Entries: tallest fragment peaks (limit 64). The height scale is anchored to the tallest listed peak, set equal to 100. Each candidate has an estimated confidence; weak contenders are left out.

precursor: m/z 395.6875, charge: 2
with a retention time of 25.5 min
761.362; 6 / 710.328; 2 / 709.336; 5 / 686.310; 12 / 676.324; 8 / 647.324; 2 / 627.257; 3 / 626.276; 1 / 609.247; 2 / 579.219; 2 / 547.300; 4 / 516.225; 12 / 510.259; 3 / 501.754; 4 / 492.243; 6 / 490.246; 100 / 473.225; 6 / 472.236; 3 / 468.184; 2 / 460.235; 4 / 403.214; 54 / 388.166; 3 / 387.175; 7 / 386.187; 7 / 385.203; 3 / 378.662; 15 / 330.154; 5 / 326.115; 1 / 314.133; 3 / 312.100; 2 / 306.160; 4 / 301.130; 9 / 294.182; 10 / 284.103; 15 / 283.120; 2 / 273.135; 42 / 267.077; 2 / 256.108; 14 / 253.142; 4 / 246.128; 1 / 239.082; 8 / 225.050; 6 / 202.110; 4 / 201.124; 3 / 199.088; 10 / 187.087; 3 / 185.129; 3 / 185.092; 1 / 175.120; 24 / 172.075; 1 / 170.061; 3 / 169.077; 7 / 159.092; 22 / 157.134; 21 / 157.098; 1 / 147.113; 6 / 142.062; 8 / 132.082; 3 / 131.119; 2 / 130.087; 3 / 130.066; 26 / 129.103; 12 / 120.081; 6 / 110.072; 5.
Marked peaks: [(490.246, "y4"), (403.214, "y3"), (273.135, "a2"), (175.120, "y1"), (159.092, "imm. W"), (284.103, "b2-NH3"), (301.130, "b2"), (676.324, "y5"), (387.175, "parent-NH3^2"), (386.187, "y3-NH3"), (330.154, "y5-NH3^2"), (306.160, "y2"), (472.236, "y4-H2O"), (388.166, "b3"), (385.203, "y3-H2O"), (468.184, "b4-NH3"), (283.120, "b2-H2O"), (185.092, "internal-SP"), (157.098, "internal-SP-CO")]
Match: NWSPMR
Reliability: 99%
Error: +1.6 ppm
Bonds covered: 5 of 5
Protein's organism: Homo sapiens

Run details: The sample material stems from Homo sapiens. Digestion enzyme: trypsin. Fragmentation method: HCD.